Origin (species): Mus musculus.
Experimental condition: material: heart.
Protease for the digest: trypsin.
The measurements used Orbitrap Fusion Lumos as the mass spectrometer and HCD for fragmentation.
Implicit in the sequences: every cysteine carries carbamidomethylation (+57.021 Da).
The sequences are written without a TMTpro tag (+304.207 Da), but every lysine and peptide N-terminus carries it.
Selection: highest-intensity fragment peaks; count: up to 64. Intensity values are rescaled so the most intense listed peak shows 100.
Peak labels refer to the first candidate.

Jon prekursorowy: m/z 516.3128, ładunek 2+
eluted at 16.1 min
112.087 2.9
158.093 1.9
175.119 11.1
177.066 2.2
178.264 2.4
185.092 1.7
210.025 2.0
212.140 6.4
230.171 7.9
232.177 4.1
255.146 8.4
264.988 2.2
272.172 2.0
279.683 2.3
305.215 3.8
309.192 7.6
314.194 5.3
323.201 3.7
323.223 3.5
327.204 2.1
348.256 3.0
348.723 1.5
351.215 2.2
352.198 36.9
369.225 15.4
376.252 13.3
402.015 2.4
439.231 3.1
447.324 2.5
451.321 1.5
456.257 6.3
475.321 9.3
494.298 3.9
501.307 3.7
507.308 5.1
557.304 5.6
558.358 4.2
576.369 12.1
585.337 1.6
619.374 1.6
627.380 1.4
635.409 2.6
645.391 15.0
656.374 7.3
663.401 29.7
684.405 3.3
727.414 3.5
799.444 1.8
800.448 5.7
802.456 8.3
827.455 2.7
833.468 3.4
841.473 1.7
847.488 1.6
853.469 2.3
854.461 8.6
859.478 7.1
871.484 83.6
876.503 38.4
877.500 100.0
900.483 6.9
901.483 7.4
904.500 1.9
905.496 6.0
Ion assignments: 175.119 [y1], 272.172 [y2], 369.225 [y3], 456.257 [y4], 557.304 [y5], 656.374 [y6], 376.252 [b1], 475.321 [b2], 576.369 [b3], 663.401 [b4], 158.093 [y1-NH3], 255.146 [y2-NH3], 351.215 [y3-H2O], 352.198 [y3-NH3], 439.231 [y4-NH3], 558.358 [b3-H2O], 645.391 [b4-H2O], 348.256 [a1], 447.324 [a2], 635.409 [a4], 507.308 [precursor-H2O²⁺], 112.087 [immonium R-NH3], 305.215 [whole tag]
Candidate sequences:
* AVTSPPR 99%
Modified residues: only the fixed ones | Chemical formula: C39[13C]7H79N11[15N]2O13 | Calculated monoisotopic mass: 1030.6096 Da | Error: +1.4 ppm | Share of listed intensity explained: 36% | Cleavages seen: 6 of 6 | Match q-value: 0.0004 | Protein: Titin (Ttn, A2ASS6) | Location: 34448-34454 | Precursor neutral mass: 1030.611 Da